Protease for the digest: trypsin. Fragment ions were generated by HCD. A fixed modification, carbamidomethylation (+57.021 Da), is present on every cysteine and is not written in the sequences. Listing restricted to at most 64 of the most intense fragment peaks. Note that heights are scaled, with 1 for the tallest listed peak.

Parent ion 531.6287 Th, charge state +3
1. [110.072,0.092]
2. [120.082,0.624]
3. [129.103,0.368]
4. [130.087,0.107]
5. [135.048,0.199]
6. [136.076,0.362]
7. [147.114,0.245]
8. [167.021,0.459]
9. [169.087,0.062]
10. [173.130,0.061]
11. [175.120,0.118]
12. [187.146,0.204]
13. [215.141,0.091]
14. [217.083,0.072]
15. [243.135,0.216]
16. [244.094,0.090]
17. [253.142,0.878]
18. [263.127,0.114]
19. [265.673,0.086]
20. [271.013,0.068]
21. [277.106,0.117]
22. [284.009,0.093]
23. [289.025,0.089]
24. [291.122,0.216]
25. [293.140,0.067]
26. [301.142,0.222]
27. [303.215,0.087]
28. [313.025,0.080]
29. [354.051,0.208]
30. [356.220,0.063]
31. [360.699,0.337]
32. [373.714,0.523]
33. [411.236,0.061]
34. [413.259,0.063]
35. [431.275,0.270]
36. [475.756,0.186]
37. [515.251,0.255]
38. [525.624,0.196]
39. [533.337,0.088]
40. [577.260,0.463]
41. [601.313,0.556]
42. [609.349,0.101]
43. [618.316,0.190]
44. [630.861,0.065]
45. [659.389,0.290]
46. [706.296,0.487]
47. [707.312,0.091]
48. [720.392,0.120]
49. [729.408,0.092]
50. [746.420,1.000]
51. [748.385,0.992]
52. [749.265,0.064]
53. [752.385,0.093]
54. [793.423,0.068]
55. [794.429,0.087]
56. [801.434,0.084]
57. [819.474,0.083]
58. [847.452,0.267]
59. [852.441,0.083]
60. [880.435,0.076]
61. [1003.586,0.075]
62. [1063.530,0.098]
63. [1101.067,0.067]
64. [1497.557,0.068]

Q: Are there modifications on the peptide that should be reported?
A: No modifications to list.

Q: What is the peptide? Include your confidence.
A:
- ALRMEFVSEVQRK (90%)

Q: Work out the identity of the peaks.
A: 147.114 -> y_1, 303.215 -> y_2, 431.275 -> y_3, 265.673 -> y_4++, 659.389 -> y_5, 746.420 -> y_6, 373.714 -> y_6++, 601.313 -> b_5, 748.385 -> b_6, 847.452 -> b_7, 1063.530 -> b_9, 129.103 -> y_1-H2O, 130.087 -> y_1-NH3, 618.316 -> y_10-NH3++, 720.392 -> a_6, 525.624 -> precursor-H2O+++, 217.083 -> internal-SE, 120.082 -> imm. F

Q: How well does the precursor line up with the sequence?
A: The computed m/z is 531.6241; the error is therefore +8.7 ppm.